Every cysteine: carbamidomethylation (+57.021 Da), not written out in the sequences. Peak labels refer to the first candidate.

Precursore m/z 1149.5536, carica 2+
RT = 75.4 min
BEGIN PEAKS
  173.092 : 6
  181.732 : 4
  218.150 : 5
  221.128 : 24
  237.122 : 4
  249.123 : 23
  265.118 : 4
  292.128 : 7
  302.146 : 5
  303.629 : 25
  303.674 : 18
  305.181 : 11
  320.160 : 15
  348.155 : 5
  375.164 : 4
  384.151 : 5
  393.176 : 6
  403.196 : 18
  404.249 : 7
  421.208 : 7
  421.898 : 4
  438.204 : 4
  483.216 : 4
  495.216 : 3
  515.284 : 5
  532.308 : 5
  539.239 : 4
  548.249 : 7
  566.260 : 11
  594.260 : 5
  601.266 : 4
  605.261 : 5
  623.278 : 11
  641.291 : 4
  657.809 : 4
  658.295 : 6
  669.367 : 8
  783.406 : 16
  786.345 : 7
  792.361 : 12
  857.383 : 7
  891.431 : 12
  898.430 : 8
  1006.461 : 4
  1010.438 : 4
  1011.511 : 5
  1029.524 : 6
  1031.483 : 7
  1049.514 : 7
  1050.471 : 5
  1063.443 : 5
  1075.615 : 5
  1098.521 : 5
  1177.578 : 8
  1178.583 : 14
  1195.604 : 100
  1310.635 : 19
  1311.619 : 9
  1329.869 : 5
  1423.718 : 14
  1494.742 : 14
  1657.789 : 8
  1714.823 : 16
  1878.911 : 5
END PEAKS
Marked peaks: y2 = 218.150, y3 = 305.181, y4 = 404.249, y5 = 532.308, y6 = 669.367, y7 = 783.406, y8 = 898.430, y9 = 1011.511, y11 = 1195.604, y12 = 1310.635, y13 = 1423.718, y14 = 1494.742, y15 = 1657.789, y16 = 1714.823, b2 = 249.123, b3 = 320.160, b4 = 421.208, b6 = 641.291, y5-17 = 515.284, y11-18 = 1177.578, y11-17 = 1178.583, b3-18 = 302.146, b4-18 = 403.196, b5-18 = 566.260, b6-18 = 623.278, b7-18 = 786.345, b8-18 = 857.383, a2 = 221.128, int AT = 173.092, int TY-28 = 237.122, int TY = 265.118, int GYA = 292.128, int YGY = 384.151, int ATYG = 393.176
Top hit: TFATYGYALDPSLDNHQVSAK
Confidence: very high
PTMs: none | Chemical formula: C103H152N26O34 | Monoisotopic mass: 2297.0964 Da | Bond coverage: 17 of 20 | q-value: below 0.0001 | Protein match: Pre-mRNA-processing factor 17 (CDC40, O60508) | Neutral mass: 2297.093 Da | Order taken from the database: T1-F2, P11-S12, A20-K21

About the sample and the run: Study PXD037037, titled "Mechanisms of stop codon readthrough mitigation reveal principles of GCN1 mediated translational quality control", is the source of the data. Organisms in this study: Caenorhabditis elegans and Homo sapiens. Digestion of the proteins employed trypsin. Peptides were fragmented with HCD and the spectra were recorded on Q Exactive HF.